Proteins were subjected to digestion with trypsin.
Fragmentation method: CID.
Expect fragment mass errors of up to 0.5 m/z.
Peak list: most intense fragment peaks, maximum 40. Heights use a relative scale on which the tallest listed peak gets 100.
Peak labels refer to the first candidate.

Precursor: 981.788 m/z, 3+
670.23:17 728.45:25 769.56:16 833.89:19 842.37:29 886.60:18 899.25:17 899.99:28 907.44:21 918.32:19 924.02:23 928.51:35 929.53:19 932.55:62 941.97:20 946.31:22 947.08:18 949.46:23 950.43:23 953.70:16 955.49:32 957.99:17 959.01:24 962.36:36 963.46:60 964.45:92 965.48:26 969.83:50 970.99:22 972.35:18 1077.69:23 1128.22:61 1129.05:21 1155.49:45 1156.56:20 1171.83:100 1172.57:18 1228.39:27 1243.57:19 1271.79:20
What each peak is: {"670.23": "y5", "1155.49": "y9", "1077.69": "y18++", "1128.22": "y19++", "1171.83": "y20++", "1228.39": "y21++", "1271.79": "y22++", "1243.57": "b12-NH3", "1156.56": "y9 isotope"}
Top candidate: QEGSSLSTNVQEQQGSKPLC[+57.0215]DFSNFR
Match probability: 90%
Modifications: carbamidomethylation on C20 | Formula: C122H191N37O46S | Matched intensity: 28% | Bonds covered: 7 of 25 | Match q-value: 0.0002 | Precursor neutral mass: 2942.342 Da